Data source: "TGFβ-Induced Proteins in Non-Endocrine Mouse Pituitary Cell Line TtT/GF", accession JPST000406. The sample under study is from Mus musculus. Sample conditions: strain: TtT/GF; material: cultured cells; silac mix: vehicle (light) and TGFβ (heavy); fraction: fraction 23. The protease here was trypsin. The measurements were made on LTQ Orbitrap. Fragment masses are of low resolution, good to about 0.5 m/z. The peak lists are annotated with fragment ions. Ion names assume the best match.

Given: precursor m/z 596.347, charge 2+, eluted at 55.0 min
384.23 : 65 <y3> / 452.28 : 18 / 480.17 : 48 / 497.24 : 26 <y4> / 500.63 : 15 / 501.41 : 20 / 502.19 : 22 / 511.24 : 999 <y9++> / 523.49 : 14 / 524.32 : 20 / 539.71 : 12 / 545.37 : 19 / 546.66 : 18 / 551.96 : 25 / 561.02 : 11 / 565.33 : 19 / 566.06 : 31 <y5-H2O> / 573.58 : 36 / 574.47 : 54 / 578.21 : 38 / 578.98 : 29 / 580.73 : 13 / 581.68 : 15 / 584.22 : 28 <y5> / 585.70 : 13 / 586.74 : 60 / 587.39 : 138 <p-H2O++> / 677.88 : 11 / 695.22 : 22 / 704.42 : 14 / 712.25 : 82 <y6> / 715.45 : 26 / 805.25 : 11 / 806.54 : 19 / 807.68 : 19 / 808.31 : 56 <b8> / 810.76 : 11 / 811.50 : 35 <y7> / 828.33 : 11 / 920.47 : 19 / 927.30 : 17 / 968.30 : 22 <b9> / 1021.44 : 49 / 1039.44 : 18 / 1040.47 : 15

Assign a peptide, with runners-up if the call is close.
VAPLVQSLC(cam)AK(+6) - firm

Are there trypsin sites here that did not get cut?
Zero.

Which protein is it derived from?
Acyl-CoA (8-3)-desaturase (Fads1, Q920L1), residues 402 to 412.

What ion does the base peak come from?
At m/z 511.24: y9++, corresponding to the last 9 residues (PLVQSLCAK), charge 2+.